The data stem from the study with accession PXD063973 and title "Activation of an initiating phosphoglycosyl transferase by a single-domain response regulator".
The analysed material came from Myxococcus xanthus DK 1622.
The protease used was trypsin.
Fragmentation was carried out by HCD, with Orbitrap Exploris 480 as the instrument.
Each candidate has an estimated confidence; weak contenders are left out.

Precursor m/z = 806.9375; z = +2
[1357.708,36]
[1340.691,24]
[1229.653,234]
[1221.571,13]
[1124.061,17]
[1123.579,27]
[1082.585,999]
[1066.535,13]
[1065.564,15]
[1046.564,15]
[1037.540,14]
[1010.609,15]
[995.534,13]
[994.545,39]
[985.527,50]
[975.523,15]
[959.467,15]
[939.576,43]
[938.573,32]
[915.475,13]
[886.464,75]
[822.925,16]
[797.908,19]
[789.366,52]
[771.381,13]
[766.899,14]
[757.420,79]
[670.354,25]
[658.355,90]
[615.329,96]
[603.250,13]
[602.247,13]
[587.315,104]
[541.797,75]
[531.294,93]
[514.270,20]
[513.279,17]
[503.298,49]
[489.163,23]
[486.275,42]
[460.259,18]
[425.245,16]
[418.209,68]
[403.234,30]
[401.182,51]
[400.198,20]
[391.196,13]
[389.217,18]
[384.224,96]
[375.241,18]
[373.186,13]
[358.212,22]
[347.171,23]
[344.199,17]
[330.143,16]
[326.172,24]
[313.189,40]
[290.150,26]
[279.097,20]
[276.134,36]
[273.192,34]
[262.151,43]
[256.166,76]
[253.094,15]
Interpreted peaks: 262.151 is y(2) | 391.196 is y(3) | 587.315 is y(5) | 658.355 is y(6) | 757.420 is y(7) | 886.464 is y(8) | 985.527 is y(9) | 1082.585 is y(10) | 541.797 is y(10)²⁺ | 1229.653 is y(11) | 615.329 is y(11)²⁺ | 1357.708 is y(12) | 256.166 is b(3) | 384.224 is b(4) | 531.294 is b(5) | 373.186 is y(3)-H2O | 1065.564 is y(10)-NH3 | 1340.691 is y(12)-NH3 | 670.354 is y(12)-H2O²⁺ | 513.279 is b(5)-H2O | 514.270 is b(5)-NH3 | 503.298 is a(5) | 276.134 is internal QF | 313.189 is internal AIQ | 326.172 is internal PVE | 344.199 is internal FPV | 389.217 is internal IQF | 460.259 is internal AIQF | 486.275 is internal IQFP
Candidate peptides: {"AAIQFPVEVAPVESR": "almost certain, 99%"}
Modifications: none | Calculated mass: 1611.8621 Da | Error: -1.0 ppm | Share of listed intensity explained: 76% | Source protein: Efflux transporter, RND family, MFP subunit (MXAN_3904, Q1D5I9) | Organism: Myxococcus xanthus | Precursor neutral mass: 1611.860 Da | Order not fixed by the main ion series: A1-I3, P11-V12, S14-R15